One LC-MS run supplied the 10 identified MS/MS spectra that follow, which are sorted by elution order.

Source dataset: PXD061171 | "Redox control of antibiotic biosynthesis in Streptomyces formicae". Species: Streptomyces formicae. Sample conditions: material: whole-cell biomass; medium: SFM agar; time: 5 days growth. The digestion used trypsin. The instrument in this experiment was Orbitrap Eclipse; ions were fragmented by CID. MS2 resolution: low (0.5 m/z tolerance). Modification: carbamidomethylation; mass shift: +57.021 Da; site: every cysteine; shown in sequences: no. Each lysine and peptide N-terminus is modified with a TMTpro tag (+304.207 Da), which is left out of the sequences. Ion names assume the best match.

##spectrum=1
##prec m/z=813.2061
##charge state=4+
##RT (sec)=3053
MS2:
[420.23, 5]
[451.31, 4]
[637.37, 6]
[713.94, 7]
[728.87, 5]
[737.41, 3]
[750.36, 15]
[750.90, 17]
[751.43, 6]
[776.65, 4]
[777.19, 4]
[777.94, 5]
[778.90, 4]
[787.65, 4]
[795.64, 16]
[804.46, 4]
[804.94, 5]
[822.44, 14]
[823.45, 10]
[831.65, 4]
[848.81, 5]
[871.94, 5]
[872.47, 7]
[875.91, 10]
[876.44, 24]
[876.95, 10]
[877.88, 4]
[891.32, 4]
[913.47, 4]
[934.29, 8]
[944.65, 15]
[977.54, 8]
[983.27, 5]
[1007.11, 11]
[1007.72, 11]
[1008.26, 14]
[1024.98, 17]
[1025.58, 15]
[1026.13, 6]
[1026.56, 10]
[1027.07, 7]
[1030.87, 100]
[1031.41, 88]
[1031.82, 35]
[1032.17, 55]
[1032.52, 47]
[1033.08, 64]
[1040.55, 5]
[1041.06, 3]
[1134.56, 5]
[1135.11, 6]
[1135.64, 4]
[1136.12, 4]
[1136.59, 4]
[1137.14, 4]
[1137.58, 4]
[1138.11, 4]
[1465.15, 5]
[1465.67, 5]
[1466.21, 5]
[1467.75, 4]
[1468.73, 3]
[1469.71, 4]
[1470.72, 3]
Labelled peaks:
- b1, 420.23
- y1, 451.31
- y3, 637.37
- b9++, 750.90
- b5, 822.44
- y11++, 876.44
- y19+++, 944.65
- b15-H2O++, 1024.98
ID: DSLSDTGSKPVEQGGNKGEK, probability 90%

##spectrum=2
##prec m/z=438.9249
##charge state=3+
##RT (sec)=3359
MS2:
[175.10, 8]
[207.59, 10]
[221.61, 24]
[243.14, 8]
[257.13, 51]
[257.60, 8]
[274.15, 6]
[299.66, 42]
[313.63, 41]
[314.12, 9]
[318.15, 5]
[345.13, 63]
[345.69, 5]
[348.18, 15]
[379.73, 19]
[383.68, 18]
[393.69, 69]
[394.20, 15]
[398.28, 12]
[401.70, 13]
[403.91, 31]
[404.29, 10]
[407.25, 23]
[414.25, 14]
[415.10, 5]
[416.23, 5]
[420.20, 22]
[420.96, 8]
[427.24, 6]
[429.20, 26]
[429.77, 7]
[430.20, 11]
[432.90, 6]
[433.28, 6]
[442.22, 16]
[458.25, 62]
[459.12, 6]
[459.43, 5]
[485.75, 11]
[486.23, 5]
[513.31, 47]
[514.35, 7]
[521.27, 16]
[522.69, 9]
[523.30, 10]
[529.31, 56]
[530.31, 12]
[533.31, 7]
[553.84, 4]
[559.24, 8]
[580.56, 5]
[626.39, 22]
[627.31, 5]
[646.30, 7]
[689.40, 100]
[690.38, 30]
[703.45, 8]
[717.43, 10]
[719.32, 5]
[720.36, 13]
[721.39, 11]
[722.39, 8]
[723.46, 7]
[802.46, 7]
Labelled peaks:
- y1, 175.10
- b1++, 221.61
- b2++ or y2-NH3, 257.13
- y2, 274.15
- b3++, 313.63
- y3 or y6++, 345.13
- b4++, 393.69
- y7++, 401.70
- a1, 414.25
- b5-H2O++, 420.20
- b5++, 429.20
- b1, 442.22
- y4, 458.25
- y4 iso1, 459.12
- b6++, 485.75
- b2, 513.31
- b2 iso1, 514.35
- b7++, 521.27
- y5, 529.31
- y5 iso1, 530.31
- b3, 626.39
- b3 iso1, 627.31
- y6, 689.40
- y6 iso1, 690.38
- y7, 802.46
ID: HALCALAVR, probability 99%

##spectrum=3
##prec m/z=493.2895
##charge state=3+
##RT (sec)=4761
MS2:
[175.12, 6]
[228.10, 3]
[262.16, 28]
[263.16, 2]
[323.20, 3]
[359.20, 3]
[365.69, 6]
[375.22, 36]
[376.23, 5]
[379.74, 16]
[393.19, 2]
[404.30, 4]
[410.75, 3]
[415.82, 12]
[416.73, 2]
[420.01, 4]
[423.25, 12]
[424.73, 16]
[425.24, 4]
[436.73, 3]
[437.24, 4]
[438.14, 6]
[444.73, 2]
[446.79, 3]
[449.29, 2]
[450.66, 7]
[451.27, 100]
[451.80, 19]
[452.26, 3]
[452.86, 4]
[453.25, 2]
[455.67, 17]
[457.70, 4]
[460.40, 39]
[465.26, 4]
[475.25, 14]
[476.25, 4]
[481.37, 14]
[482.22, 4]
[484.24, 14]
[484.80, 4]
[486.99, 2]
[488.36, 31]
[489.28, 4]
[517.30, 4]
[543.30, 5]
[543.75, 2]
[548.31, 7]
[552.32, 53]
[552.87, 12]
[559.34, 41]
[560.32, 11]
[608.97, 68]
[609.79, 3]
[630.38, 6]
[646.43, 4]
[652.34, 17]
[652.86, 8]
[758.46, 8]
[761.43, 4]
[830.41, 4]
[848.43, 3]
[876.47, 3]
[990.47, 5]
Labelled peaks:
- y1, 175.12
- y2, 262.16
- y7++, 359.20
- y3, 375.22
- b1, 404.30
- b5-H2O++, 415.82
- b5++, 424.73
- b6-H2O++, 451.27
- b6++, 460.40
- y9++, 481.37
- y4, 488.36
- b2, 517.30
- b8++, 552.32
- y5, 559.34
- y5 iso1, 560.32
- b9++, 608.97
- y6, 630.38
- b3, 646.43
- b10++, 652.34
- b4, 761.43
- b5-H2O, 830.41
- b5, 848.43
- b7, 990.47
ID: VLEDSAAILSR, probability 99%

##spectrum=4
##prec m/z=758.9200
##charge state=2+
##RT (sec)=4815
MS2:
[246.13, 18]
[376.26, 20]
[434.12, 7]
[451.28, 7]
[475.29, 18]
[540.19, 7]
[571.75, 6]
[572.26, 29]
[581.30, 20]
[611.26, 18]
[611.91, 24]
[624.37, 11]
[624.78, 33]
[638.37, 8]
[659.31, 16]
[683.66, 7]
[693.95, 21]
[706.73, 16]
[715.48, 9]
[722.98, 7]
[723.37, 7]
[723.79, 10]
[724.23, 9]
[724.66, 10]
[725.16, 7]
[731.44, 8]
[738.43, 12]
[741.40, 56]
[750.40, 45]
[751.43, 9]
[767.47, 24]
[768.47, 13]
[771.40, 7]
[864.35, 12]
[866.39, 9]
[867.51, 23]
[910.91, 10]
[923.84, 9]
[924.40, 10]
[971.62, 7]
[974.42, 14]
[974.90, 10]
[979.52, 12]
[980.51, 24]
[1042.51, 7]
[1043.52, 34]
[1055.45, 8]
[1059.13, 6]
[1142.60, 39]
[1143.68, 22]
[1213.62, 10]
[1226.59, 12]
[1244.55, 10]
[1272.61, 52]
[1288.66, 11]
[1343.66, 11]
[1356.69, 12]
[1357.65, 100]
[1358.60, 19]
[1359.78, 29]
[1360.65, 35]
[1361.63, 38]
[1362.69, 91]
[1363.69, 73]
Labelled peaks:
- y2, 246.13
- b1, 376.26
- b2, 475.29
- b3, 638.37
- y6, 750.40
- y6 iso1, 751.43
- b4, 767.47
- b4 iso1, 768.47
- b5, 866.39
- b6, 979.52
- y8, 1042.51
- b7, 1142.60
- b7 iso1, 1143.68
ID: AVYEVLYEAR, probability 90%

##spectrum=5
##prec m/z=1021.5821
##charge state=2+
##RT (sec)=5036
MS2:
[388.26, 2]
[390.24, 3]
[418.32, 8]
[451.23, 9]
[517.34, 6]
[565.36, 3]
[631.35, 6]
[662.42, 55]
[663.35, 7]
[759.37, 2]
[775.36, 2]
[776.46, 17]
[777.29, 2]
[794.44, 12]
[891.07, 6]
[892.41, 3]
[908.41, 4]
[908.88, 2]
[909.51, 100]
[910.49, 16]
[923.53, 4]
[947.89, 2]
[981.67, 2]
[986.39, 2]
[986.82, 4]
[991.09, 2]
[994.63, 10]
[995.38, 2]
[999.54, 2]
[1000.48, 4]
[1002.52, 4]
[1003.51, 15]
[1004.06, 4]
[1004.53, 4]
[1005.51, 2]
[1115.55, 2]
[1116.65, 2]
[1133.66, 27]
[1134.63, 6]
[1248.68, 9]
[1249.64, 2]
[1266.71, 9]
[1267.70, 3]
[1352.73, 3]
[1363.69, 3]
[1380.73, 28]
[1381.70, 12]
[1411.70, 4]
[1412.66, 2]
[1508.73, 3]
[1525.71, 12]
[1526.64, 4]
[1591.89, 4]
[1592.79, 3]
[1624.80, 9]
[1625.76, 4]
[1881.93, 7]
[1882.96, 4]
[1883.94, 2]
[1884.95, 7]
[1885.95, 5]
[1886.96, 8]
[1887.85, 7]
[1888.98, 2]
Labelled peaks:
- a1, 390.24
- b1, 418.32
- y1, 451.23
- b2, 517.34
- y2, 565.36
- b3, 631.35
- y3, 662.42
- y3 iso1, 663.35
- y4-NH3, 759.37
- y4 or b4-H2O, 776.46
- b4, 794.44
- b5-NH3, 892.41
- b5, 909.51
- b5 iso1, 910.49
- y5, 923.53
- a6, 994.63
- y6-H2O, 1002.52
- y6-NH3, 1003.51
- y7-H2O, 1115.55
- y7-NH3, 1116.65
- y7, 1133.66
- y7 iso1, 1134.63
- y8, 1248.68
- b8, 1266.71
- b8 iso1, 1267.70
- a9, 1352.73
- b9-NH3, 1363.69
- b9, 1380.73
- b9 iso1, 1381.70
- y9, 1411.70
- y9 iso1, 1412.66
- y10-NH3, 1508.73
- y10, 1525.71
- y10 iso1, 1526.64
- b11, 1591.89
- b11 iso1, 1592.79
- y11, 1624.80
- y11 iso1, 1625.76
ID: LVNYDIPFNPNK, probability 99%

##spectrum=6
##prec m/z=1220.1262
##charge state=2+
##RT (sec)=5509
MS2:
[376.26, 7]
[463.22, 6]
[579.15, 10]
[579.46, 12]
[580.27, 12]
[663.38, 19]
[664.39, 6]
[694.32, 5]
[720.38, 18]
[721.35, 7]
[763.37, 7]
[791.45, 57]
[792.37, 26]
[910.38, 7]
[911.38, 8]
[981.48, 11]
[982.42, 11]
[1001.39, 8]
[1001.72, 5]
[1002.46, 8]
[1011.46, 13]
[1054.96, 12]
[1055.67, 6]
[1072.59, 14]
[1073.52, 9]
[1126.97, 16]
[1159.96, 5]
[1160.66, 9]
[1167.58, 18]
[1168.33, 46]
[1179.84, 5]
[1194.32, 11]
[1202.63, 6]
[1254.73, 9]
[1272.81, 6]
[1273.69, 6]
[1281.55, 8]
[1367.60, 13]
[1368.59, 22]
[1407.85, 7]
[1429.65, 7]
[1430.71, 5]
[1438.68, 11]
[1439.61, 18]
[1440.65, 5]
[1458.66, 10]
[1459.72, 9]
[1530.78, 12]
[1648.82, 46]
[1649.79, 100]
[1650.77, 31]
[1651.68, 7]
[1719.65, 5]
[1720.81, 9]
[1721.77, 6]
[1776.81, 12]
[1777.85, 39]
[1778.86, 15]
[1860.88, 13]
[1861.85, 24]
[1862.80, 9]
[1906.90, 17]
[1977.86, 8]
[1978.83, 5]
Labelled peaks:
- b1, 376.26
- b2, 463.22
- y5, 579.46
- b4, 663.38
- b4 iso1, 664.39
- y6, 694.32
- b5, 720.38
- b5 iso1, 721.35
- a6, 763.37
- b6, 791.45
- b6 iso1, 792.37
- y8, 910.38
- y9, 981.48
- b8, 1001.72
- b9, 1072.59
- b9 iso1, 1073.52
- y10, 1167.58
- b11-H2O, 1254.73
- b11, 1272.81
- y12, 1367.60
- y13, 1438.68
- b12, 1458.66
- b12 iso1, 1459.72
- y15, 1648.82
- y17, 1776.81
- b16, 1860.88
ID: ASAEGAPIASLWASEDAIYGR, probability 99%

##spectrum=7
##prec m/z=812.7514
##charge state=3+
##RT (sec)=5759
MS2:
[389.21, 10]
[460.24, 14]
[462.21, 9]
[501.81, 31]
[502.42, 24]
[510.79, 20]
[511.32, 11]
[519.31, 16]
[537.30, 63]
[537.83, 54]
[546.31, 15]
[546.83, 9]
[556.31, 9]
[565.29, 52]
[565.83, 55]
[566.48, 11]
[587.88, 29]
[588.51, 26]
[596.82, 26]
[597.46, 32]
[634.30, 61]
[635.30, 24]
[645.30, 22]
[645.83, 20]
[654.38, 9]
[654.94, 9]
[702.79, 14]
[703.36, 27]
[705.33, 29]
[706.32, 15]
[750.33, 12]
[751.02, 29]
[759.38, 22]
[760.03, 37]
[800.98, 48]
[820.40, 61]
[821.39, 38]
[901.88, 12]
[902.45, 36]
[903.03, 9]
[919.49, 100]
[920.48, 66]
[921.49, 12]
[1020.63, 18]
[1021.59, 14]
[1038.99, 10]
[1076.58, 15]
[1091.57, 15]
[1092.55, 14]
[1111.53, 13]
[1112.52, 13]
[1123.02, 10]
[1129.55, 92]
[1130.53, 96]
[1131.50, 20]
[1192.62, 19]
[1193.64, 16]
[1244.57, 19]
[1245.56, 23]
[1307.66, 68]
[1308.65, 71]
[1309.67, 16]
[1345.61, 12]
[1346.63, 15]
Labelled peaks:
- y8++ or b5++, 460.24
- y3, 462.21
- b2 or y4, 519.31
- y10-H2O++, 556.31
- y10++, 565.29
- y5, 634.30
- y5 iso1, 635.30
- b9-H2O++, 645.30
- b9++, 654.38
- b10++, 703.36
- y6, 705.33
- y6 iso1, 706.32
- y14-H2O++ or b11-H2O++, 750.33
- y14++ or b11++, 759.38
- b4 or y7, 820.40
- y16++ or b14++, 901.88
- b5 or y8, 919.49
- b6, 1020.63
- b6 iso1, 1021.59
- b17++, 1038.99
- b7, 1091.57
- y10-H2O, 1111.53
- y10-NH3, 1112.52
- y10, 1129.55
- b8, 1192.62
- b8 iso1, 1193.64
- y11, 1244.57
- b9, 1307.66
- y12, 1345.61
ID: ITDWVTATDPIVDADGTWR, probability 99%

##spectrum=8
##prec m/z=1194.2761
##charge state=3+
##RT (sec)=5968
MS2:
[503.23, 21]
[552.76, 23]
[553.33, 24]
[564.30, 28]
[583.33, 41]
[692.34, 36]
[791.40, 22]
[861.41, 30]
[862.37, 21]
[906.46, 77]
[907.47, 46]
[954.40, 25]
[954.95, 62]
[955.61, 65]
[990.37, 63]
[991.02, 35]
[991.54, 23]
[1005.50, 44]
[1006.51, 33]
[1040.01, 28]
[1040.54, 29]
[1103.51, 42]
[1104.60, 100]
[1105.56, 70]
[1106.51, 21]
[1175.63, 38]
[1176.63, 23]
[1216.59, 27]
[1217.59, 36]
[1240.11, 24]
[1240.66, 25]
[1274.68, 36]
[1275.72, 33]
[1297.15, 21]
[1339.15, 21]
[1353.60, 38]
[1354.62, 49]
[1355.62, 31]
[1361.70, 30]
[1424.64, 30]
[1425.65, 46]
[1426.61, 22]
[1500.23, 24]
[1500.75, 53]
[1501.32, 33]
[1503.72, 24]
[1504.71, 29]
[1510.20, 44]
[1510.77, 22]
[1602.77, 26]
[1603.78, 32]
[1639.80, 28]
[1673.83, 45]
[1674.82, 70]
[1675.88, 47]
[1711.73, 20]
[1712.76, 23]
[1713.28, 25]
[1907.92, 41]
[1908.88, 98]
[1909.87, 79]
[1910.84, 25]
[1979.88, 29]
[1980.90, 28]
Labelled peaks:
- b8++, 503.23
- b3, 564.30
- y5, 583.33
- b5, 692.34
- b6, 791.40
- y7, 861.41
- y7 iso1, 862.37
- b7, 906.46
- b7 iso1, 907.47
- y17++, 954.95
- y8, 990.37
- b8, 1005.50
- b8 iso1, 1006.51
- y19++, 1040.01
- y9, 1103.51
- b9, 1104.60
- b9 iso1, 1105.56
- b10, 1175.63
- b10 iso1, 1176.63
- y10, 1216.59
- b23++, 1240.11
- b11, 1274.68
- b11 iso1, 1275.72
- y11, 1353.60
- y12, 1424.64
- b27++ or y29-H2O++, 1500.23
- b13, 1503.72
- b14, 1602.77
- b15, 1673.83
- y17, 1907.92
ID: SGDGAVDVVAVNDVAPTATLAHLLEYDSTYGR, probability 99%

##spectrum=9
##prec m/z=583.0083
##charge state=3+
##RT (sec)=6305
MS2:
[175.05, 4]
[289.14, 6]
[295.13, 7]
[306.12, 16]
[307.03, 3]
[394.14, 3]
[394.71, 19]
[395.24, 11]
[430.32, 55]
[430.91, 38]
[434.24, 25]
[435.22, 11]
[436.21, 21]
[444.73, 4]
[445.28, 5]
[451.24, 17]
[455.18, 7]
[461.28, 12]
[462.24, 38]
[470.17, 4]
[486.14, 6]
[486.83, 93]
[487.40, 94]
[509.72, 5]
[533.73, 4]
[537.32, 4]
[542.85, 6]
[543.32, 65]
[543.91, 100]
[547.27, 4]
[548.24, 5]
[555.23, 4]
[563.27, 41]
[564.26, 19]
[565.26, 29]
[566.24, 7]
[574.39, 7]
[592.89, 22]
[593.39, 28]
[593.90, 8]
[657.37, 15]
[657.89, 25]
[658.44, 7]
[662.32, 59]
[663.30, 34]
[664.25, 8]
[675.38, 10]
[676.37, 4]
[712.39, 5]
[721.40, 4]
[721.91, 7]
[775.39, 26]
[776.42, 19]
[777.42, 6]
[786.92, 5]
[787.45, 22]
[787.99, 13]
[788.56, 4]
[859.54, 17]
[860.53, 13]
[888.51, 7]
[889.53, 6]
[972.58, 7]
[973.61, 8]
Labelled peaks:
- y1, 175.05
- y2-NH3, 289.14
- y2, 306.12
- b5++, 394.71
- b6++, 430.32
- y3, 434.24
- y7-NH3++ or y7-H2O++, 436.21
- y7++, 444.73
- b7++, 486.83
- b8++, 543.32
- y4, 563.27
- y4 iso1, 564.26
- b9++, 592.89
- b10++, 657.89
- y5, 662.32
- y5 iso1, 663.30
- b4, 675.38
- b4 iso1, 676.37
- b11-H2O++, 712.39
- b11++, 721.40
- y6, 775.39
- b12++, 787.45
- b6, 859.54
- y7, 888.51
- b7, 972.58
ID: GELALAILVEQMR, probability 99%

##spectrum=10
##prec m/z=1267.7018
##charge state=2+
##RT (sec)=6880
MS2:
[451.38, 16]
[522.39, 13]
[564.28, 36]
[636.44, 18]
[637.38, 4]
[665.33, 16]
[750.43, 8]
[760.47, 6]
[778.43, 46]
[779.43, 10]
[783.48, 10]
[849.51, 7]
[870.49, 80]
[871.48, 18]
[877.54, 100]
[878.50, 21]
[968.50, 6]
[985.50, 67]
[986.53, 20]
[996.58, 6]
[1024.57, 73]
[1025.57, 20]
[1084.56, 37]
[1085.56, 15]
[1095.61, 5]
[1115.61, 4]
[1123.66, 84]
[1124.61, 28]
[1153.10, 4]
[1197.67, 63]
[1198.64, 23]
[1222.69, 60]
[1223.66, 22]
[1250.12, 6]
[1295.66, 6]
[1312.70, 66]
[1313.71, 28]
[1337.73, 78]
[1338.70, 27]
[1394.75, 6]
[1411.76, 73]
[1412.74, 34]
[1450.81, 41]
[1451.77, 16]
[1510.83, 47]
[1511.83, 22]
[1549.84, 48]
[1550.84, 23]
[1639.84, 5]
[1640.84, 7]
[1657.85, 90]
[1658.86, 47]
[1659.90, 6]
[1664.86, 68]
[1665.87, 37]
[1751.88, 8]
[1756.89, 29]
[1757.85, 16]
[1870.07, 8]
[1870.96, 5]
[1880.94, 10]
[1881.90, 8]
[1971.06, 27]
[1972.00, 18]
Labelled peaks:
- y1, 451.38
- y2, 522.39
- b3, 564.28
- y3, 636.44
- b4, 665.33
- a5, 750.43
- b5-H2O, 760.47
- b5, 778.43
- b5 iso1, 779.43
- y4, 783.48
- a6, 849.51
- y5, 870.49
- y5 iso1, 871.48
- b6, 877.54
- b6 iso1, 878.50
- y6-NH3, 968.50
- y6, 985.50
- y6 iso1, 986.53
- a7, 996.58
- b7, 1024.57
- b7 iso1, 1025.57
- y7, 1084.56
- y7 iso1, 1085.56
- a8, 1095.61
- b8, 1123.66
- b8 iso1, 1124.61
- y8, 1197.67
- y8 iso1, 1198.64
- b9, 1222.69
- b9 iso1, 1223.66
- y9-NH3, 1295.66
- y9, 1312.70
- y9 iso1, 1313.71
- b10, 1337.73
- b10 iso1, 1338.70
- y10-NH3, 1394.75
- y10, 1411.76
- y10 iso1, 1412.74
- b11, 1450.81
- b11 iso1, 1451.77
- y11, 1510.83
- y11 iso1, 1511.83
- b12, 1549.84
- b12 iso1, 1550.84
- y12-H2O, 1639.84
- y12-NH3, 1640.84
- y12, 1657.85
- y12 iso1, 1658.86
- b13, 1664.86
- b13 iso1, 1665.87
- b14, 1751.88
- y13, 1756.89
- y13 iso1, 1757.85
- y14, 1870.07
- b15-H2O, 1880.94
- b15-H2O iso1, 1881.90
- y15, 1971.06
- y15 iso1, 1972.00
ID: GSDTLVFVVDLVDSFNAK, probability 99%